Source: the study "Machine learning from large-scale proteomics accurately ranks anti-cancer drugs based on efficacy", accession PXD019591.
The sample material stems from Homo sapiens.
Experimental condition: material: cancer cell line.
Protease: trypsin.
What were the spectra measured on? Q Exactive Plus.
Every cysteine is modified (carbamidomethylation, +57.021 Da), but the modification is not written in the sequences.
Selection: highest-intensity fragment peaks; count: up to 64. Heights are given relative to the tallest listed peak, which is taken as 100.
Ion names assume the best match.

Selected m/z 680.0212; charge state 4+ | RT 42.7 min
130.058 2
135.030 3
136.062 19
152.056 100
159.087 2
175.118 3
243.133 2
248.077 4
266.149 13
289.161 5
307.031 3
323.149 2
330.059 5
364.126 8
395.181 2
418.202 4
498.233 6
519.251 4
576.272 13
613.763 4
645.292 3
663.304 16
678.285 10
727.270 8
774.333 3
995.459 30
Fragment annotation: 175.12 is y1 +R | 289.16 is y2 +N | 418.20 is y3 +E | 519.25 is y4 +T | 576.27 is y5 +G | 663.30 is y6 +S | 395.18 is b3 +WAH | 727.27 is b12^2+ | 645.29 is y6-H2O | 323.15 is y6-H2O^2+ | 774.33 is y7-H2O | 613.76 is b11-H3PO4^2+ | 678.29 is b12-H3PO4^2+
ID: WAHDKFS(+79.97)GEEGEIEDDESGTENR, probability 0.90
Modifications: phosphorylation on S7
Elemental formula: C109H158N31O49P
Share of listed intensity explained: 28%
Bond coverage: 8 of 22
Source protein: Thyroid hormone receptor-associated protein 3 (THRAP3, Q9Y2W1)
Location: 922-944
Precursor neutral mass: 2716.056 Da